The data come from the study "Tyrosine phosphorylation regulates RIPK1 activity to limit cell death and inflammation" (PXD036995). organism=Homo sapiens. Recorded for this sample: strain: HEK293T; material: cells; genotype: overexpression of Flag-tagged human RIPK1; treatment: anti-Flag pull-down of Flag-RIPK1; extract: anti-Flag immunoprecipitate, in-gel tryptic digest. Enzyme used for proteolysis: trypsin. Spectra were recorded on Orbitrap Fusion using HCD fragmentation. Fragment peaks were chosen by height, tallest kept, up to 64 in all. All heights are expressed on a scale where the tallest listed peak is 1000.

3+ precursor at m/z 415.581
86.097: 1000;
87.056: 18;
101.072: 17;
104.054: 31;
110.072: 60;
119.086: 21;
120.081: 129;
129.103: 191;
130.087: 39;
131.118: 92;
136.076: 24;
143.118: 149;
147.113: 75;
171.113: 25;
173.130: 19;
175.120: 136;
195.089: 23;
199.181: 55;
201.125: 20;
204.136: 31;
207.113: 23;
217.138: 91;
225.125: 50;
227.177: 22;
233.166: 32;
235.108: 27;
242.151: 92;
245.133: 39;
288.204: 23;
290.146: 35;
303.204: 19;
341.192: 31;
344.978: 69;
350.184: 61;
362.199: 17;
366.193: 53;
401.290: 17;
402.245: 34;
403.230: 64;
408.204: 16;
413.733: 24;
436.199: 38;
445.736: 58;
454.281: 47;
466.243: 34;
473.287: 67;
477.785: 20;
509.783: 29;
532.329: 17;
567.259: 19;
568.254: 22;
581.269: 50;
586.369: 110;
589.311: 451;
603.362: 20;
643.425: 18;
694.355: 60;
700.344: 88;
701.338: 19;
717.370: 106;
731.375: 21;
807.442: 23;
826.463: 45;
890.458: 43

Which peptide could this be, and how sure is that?
LLKPGGM[Oxidation]MLLR - fairly high, 95% or LLKPGGMM[Oxidation]LLR - very low, 5%
The doubt is over which residue is modified.

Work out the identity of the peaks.
86.10: immonium L/I, 104.05: immonium M, 175.12: y1, 199.18: a2, 227.18: b2, 288.20: y2, 401.29: y3, 413.73: y8-CH4SO++, 445.74: y8++, 477.79: y9-CH4SO++, 509.78: y9++, 532.33: y4, 826.46: y8-CH4SO, 890.46: y8

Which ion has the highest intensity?
m/z 86.097, ion immonium L/I, the immonium ion of leucine or isoleucine.

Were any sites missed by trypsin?
No missed sites.

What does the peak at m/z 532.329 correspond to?
Assignment for m/z 532.329: y4, i.e. the last 4 residues (MLLR), charge 1+.

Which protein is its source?
tRNA N(3)-cytidine methyltransferase METTL2A (METTL2A, Q96IZ6), residues 281 to 291.